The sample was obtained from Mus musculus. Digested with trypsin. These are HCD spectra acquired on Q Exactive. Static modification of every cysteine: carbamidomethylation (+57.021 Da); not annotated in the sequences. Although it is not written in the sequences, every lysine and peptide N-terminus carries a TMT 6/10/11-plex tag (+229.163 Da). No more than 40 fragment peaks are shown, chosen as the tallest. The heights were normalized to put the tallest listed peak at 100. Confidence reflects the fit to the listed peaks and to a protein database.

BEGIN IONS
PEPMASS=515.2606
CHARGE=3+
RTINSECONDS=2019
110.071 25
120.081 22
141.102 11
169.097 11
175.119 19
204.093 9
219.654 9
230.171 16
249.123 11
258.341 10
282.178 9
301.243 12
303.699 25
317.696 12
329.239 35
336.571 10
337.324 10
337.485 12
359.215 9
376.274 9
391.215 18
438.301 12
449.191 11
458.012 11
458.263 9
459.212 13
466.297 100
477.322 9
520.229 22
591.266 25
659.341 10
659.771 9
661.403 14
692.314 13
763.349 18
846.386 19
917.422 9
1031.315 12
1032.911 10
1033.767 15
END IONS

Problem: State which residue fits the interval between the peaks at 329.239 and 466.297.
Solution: Subtraction gives 137.058, which matches the residue mass of histidine (H) (137.059).

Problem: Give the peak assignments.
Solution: y1 +R (175.119); y4 +GGC (449.191); y5 +A (520.229); y6 +A (591.266); y7 +T (692.314); y8 +A (763.349); b1 +V (329.239); b2 +H (466.297); b3 2+ +P (282.178); b4 2+ +A (317.696); b5 2+ +M[Oxidation] (391.215); y9-CH4SO (846.386); y10-CH4SO (917.422); a1 (301.243); a2 (438.301); internal PA-CO (141.102); internal PA (169.097); imm. H (110.071); intact tag (230.171)

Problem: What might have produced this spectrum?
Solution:
* VHPAM[Oxidation]ATAAGGCR - near certain, 99%

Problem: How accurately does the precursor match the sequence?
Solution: The theoretical m/z is 515.2605, which gives an error of +0.1 ppm.